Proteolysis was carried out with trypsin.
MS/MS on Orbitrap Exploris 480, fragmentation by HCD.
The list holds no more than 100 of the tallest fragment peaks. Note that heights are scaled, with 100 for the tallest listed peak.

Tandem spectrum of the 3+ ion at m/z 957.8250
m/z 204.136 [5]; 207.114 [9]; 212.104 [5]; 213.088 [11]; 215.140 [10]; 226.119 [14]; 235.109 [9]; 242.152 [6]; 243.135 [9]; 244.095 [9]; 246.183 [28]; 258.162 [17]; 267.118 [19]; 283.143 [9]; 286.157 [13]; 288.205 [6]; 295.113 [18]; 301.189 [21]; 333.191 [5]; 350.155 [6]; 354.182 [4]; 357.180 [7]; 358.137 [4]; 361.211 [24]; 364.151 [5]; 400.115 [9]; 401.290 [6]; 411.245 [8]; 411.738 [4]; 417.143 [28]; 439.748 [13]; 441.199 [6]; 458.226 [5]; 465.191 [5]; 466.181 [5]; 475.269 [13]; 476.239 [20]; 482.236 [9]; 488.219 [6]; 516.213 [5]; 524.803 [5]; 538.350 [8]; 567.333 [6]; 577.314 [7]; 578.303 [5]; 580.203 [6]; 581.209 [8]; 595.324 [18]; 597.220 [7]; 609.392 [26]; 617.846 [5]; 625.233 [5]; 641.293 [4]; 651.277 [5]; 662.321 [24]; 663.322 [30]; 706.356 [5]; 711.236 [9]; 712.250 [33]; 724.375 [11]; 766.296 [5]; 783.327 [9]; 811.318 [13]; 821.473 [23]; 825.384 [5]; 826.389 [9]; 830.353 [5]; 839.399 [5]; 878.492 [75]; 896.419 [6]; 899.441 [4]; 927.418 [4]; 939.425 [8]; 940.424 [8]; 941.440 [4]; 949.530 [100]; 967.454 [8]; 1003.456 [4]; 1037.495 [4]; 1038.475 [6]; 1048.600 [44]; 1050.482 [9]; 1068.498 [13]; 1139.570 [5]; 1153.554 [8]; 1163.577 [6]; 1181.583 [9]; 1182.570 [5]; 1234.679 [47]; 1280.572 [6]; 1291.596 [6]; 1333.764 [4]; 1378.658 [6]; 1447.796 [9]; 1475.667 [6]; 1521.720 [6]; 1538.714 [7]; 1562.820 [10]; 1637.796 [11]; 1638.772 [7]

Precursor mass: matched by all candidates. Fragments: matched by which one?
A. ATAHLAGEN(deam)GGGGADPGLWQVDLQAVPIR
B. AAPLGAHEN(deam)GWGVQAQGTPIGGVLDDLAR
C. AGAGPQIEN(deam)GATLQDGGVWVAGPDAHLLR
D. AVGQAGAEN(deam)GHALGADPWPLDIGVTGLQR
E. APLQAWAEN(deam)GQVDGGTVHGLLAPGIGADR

It is C, AGAGPQIEN(deam)GATLQDGGVWVAGPDAHLLR.

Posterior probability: 98%
Labelled peaks: 288.205 (y2), 401.290 (y3), 538.350 (y4), 609.392 (y5), 821.473 (y7), 878.492 (y8), 439.748 (y8^2), 949.530 (y9), 475.269 (y9^2), 1048.600 (y10), 524.803 (y10^2), 1234.679 (y11), 617.846 (y11^2), 1333.764 (y12), 1447.796 (y14), 1562.820 (y15), 354.182 (b5), 482.236 (b6), 595.324 (b7), 724.375 (b8), 839.399 (b9), 896.419 (b10), 967.454 (b11), 1068.498 (b12), 1181.583 (b13), 1538.714 (b17), 1637.796 (b18), 577.314 (b7-H2O), 578.303 (b7-NH3), 706.356 (b8-H2O), 1050.482 (b12-H2O), 1163.577 (b13-H2O), 567.333 (a7), 213.088 (PD internal), 215.140 (TL internal), 226.119 (PQ internal), 242.152 (QI internal), 243.135 (IE internal), 244.095 (QD internal), 258.162 (VW-CO internal), 283.143 (GPQ internal), 286.157 (VW internal), 357.180 (LQD internal), 358.137 (QDGG internal), 458.226 (TLQD internal)